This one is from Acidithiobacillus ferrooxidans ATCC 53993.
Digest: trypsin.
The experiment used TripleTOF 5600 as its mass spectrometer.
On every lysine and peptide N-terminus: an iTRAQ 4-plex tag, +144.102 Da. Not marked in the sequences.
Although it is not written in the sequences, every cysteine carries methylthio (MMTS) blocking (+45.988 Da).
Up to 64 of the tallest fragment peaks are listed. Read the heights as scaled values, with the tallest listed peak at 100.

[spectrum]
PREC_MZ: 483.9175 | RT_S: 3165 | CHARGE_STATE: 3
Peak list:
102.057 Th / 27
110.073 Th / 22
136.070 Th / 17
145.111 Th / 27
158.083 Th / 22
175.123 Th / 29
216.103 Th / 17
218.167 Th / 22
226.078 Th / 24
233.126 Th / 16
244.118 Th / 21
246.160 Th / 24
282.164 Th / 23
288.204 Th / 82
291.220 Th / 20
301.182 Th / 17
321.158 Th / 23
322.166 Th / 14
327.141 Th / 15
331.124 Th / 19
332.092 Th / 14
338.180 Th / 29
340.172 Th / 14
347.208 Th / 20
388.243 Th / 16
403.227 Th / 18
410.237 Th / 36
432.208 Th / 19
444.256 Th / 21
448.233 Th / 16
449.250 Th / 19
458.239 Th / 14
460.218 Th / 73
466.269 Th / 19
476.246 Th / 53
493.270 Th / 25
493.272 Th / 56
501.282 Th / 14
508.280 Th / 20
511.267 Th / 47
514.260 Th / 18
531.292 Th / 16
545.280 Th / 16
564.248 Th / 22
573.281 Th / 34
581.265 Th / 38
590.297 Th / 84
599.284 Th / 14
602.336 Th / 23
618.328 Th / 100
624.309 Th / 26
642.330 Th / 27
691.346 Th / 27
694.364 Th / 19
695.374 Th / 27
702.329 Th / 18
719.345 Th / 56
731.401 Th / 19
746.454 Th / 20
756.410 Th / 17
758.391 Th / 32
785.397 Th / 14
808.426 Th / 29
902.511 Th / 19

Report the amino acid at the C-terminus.
Arginine (R)

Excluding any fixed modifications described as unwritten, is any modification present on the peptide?
No.

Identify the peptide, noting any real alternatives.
{"TTENEISQDLR": "99%"}

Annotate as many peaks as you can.
- imm E, 102.057
- intact tag, 145.111
- y1, 175.123
- a1, 218.167
- b1, 246.160
- y2, 288.204
- b2, 347.208
- y3, 403.227
- b3-18, 458.239
- b3, 476.246
- y4-17, 514.260
- y4, 531.292
- b4, 590.297
- y5, 618.328
- a5, 691.346
- b5, 719.345
- y6, 731.401

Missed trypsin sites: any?
None.

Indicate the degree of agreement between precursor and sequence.
From the calculated m/z, 483.9149, an error of +5.4 ppm follows.

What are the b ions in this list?
b1, b2, b3, b4 and b5.